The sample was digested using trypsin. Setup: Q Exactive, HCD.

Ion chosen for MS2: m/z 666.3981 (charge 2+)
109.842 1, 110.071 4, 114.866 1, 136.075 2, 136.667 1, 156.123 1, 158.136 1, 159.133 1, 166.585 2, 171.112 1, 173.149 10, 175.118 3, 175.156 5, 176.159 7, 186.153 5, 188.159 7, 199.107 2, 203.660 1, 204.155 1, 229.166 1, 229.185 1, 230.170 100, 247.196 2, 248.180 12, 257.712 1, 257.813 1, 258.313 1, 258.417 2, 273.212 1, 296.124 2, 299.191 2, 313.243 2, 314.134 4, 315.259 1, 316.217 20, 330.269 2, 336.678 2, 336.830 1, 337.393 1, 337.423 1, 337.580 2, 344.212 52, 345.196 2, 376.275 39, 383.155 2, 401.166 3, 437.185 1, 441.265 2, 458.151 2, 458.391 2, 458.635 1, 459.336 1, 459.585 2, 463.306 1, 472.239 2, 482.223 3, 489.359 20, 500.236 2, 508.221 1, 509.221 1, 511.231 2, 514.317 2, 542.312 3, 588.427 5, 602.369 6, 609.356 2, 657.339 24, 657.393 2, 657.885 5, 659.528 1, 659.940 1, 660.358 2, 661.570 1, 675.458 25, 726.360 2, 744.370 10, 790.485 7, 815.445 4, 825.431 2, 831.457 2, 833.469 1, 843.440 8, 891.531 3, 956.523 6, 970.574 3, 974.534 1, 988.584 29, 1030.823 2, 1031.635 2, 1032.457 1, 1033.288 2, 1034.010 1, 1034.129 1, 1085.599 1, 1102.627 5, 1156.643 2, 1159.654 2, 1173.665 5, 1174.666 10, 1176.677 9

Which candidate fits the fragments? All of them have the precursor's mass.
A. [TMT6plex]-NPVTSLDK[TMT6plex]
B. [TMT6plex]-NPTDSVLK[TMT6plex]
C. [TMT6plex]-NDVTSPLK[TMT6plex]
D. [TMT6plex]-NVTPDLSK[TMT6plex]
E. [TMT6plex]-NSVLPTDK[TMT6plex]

[TMT6plex]-NPTDSVLK[TMT6plex] (B). How many b and y ions match? 6 for A, 14 for B, 6 for C, 5 for D and 4 for E.

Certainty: 99%
What each peak is:
230.170	whole tag
344.212	b1
376.275	y1
988.584	y7
675.458	y4
657.339	b4
316.217	a1
489.359	y2
744.370	b5
843.440	b6
790.485	y5
956.523	b7
657.885	prec-NH3^2+
588.427	y3
815.445	a6
314.134	internal PTD
891.531	y6
970.574	y7-H2O
401.166	internal PTDS
542.312	b3
657.393	prec-H2O^2+
441.265	b2
199.107	internal PT
296.124	internal PTD-H2O
500.236	internal PTDSV
726.360	b5-H2O
825.431	b6-H2O
514.317	a3
171.112	internal PT-CO